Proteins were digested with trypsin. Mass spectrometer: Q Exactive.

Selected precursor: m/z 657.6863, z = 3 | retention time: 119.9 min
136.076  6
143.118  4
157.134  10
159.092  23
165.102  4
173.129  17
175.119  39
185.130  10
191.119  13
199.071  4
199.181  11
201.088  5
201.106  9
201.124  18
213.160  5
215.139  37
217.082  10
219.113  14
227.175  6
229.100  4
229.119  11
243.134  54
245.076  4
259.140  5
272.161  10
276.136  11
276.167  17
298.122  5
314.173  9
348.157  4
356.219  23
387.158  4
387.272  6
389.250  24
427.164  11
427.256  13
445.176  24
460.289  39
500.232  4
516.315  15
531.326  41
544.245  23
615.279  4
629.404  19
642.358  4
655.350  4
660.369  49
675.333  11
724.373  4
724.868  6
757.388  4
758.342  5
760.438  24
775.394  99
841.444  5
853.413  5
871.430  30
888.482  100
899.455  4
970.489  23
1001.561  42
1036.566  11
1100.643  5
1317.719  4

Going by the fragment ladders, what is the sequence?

The neutral mass calculated from the precursor m/z 657.6863 and charge 3+ is 1970.037 Da.

The y series is read from the C-terminus and starts from water plus a proton (19.018):
y1 175.119: +156.101 = R
y2 276.167: +101.048 = T
y3 389.250: +113.083 = L/I
y4 460.289: +71.039 = A
y5 531.326: +71.037 = A
y6 660.369: +129.043 = E
y7 775.394: +115.025 = D
y8 888.482: +113.088 = L/I
y9 1001.561: +113.079 = L/I
y10 1100.643: +99.082 = V
Last y ion to whole peptide (MH+): 870.40 = an unassigned stretch

b series, N-terminal residue first, counted from a proton (1.007):
b2 243.134: +242.127 = a gap that fits E + L/I, or K + N (order open)
b3 356.219: +113.085 = L/I
b4 427.256: +71.037 = A
b6 655.350: +228.094 = a gap that fits D + L/I, or E + V, or M + P, or N + N (order open)
b8 871.430: +216.080 = a gap that fits D + T, or E + S (order open)
b9 970.489: +99.059 = V

What the steps support is (242.127 Da)LA(228.094 Da)(216.080 Da)VLLDEAALTR; they leave the rest open. L stands for leucine or isoleucine, which have the same mass.

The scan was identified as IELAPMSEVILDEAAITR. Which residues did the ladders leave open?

242.127 = IE (calculated 242.127)
228.094 = PM (calculated 228.093)
216.080 = SE (calculated 216.075)
Calculated mass 1970.039 Da; observed 1970.037 Da.

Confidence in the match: 0.99
Ion assignments: 175.119 is y1 +R; 276.167 is y2 +T; 389.250 is y3 +I; 460.289 is y4 +A; 531.326 is y5 +A; 660.369 is y6 +E; 775.394 is y7 +D; 888.482 is y8 +L; 1001.561 is y9 +I; 1100.643 is y10 +V; 724.373 is y13(2+) +MSE; 243.134 is b2 +IE; 356.219 is b3 +L; 427.256 is b4 +A; 655.350 is b6 +PM; 871.430 is b8 +SE; 970.489 is b9 +V; 259.140 is y2-NH3; 642.358 is y6-H2O; 757.388 is y7-H2O; 853.413 is b8-H2O; 215.139 is a2; 157.134 is LA-CO internal; 185.130 is LA internal; 199.071 is SE-H2O internal; 199.181 is IL-CO internal; 201.088 is EA internal; 201.106 is PM-CO internal; 201.124 is EV-CO internal; 213.160 is VI internal; 217.082 is SE internal; 227.175 is IL internal; 229.100 is PM internal; 229.119 is EV internal; 245.076 is DE internal; 314.173 is ELA internal; 445.176 is PMSE internal; 544.245 is PMSEV internal; 724.868 is y13(2+) 13C
Likely interfering peptide: FAESQGWQFQMLELVR (3+), giving 219.113 is b2; 348.157 is b3; 387.272 is y3; 516.315 is y4; 760.438 is y6